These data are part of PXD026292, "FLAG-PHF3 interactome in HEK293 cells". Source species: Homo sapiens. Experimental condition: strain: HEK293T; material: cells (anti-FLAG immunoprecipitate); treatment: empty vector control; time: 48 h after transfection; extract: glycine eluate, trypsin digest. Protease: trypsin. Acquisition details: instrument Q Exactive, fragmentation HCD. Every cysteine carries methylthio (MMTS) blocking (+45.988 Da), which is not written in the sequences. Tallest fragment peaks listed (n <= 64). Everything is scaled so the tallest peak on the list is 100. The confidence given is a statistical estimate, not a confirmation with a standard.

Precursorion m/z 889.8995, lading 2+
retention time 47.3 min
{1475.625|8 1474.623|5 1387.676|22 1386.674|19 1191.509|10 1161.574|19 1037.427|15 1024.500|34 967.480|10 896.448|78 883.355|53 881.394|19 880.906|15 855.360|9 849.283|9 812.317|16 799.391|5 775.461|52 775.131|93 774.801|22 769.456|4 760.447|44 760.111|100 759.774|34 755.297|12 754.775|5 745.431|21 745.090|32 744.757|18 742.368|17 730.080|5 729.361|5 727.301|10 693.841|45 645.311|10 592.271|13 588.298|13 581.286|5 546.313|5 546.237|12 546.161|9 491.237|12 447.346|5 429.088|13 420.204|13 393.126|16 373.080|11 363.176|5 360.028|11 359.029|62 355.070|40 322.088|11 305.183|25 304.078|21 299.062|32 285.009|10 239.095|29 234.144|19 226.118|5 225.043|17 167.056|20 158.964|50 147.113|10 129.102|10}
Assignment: ATCAPQHGAPGPGPADASK (0.99)
Modifications: only the fixed ones
Matched intensity: 44%
Cleavages seen: 15 of 18
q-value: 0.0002
Protein match: Filamin-A (FLNA, P21333)
Position in protein: 2541-2559
Organism: Homo sapiens
Neutral mass: 1777.784 Da
Order not shown by the fragments: A1-C3, P5-Q6
Ion assignments:
{1475.625|8 [b16 isotope] 1474.623|5 [b16] 1387.676|22 [y15 isotope] 1386.674|19 [y15] 1191.509|10 [b13] 1161.574|19 [y13] 1037.427|15 [b11] 1024.500|34 [y12] 967.480|10 [y11] 896.448|78 [y10] 883.355|53 [b9] 881.394|19 [prec-NH3++] 880.906|15 [prec-H2O++] 855.360|9 [a9] 849.283|9 [?] 812.317|16 [b8] 799.391|5 [y9] 775.461|52 [?] 775.131|93 [?] 774.801|22 [?] 769.456|4 [?] 760.447|44 [?] 760.111|100 [?] 759.774|34 [?] 755.297|12 [b7] 754.775|5 [?] 745.431|21 [?] 745.090|32 [?] 744.757|18 [?] 742.368|17 [y8] 730.080|5 [?] 729.361|5 [y16++] 727.301|10 [a7] 693.841|45 [y15++] 645.311|10 [y7] 592.271|13 [?] 588.298|13 [y6] 581.286|5 [y13++] 546.313|5 [?] 546.237|12 [?] 546.161|9 [?] 491.237|12 [y5] 447.346|5 [?] 429.088|13 [?] 420.204|13 [y4] 393.126|16 [b4] 373.080|11 [?] 363.176|5 [int(PQH)] 360.028|11 [?] 359.029|62 [?] 355.070|40 [?] 322.088|11 [b3] 305.183|25 [y3] 304.078|21 [b3-H2O] 299.062|32 [?] 285.009|10 [?] 239.095|29 [?] 234.144|19 [y2] 226.118|5 [int(GAP)] 225.043|17 [?] 167.056|20 [?] 158.964|50 [?] 147.113|10 [y1] 129.102|10 [y1-H2O]}